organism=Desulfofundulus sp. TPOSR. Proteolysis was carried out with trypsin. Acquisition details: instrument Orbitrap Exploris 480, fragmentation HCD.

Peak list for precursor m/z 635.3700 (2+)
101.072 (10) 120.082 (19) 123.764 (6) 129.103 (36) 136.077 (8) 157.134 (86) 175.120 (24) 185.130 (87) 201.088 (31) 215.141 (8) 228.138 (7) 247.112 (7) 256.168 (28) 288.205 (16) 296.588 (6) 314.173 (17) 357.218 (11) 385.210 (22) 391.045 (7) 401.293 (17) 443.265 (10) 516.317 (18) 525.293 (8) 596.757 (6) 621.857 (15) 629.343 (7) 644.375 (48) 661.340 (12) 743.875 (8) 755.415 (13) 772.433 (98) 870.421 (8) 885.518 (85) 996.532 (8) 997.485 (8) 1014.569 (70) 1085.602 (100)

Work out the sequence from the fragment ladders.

At charge 2+, a precursor m/z of 635.3700 gives a neutral mass of 1268.725 Da.

In the y series, reading runs from the C-terminus and begins at water plus a proton (19.018):
y1 175.120: +156.102 = R
y2 288.205: +113.085 = L/I
y3 401.293: +113.088 = L/I
y4 516.317: +115.024 = D
y5 644.375: +128.058 = Q
y6 772.433: +128.058 = Q
y7 885.518: +113.085 = L/I
y8 1014.569: +129.051 = E
y9 1085.602: +71.033 = A
Mass difference, last y ion to MH+: 184.13 = a gap, perhaps A + L/I

Series: b; read from: N-terminus; start: a proton (1.007):
b2 185.130: +184.123 = a gap, perhaps A + L/I
b3 256.168: +71.038 = A
b4 385.210: +129.042 = E

Partial sequence: [184.123 Da]AELQQDLLR. L = Leu or Ile.

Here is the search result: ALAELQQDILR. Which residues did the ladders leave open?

184.123 = AL (calculated 184.121)
Whole peptide: calculated 1268.709 Da, measured 1268.725.

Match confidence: fairly confident, 90%
Fragment matches: 175.120 is y_1 +R | 288.205 is y_2 +L | 401.293 is y_3 +I | 516.317 is y_4 +D | 644.375 is y_5 +Q | 772.433 is y_6 +Q | 885.518 is y_7 +L | 443.265 is y_7++ | 1014.569 is y_8 +E | 1085.602 is y_9 +A | 185.130 is b_2 +AL | 256.168 is b_3 +A | 385.210 is b_4 +E | 755.415 is y_6-NH3 | 157.134 is a_2 | 357.218 is a_4 | 201.088 is int AE | 314.173 is int LAE | 101.072 is Q immonium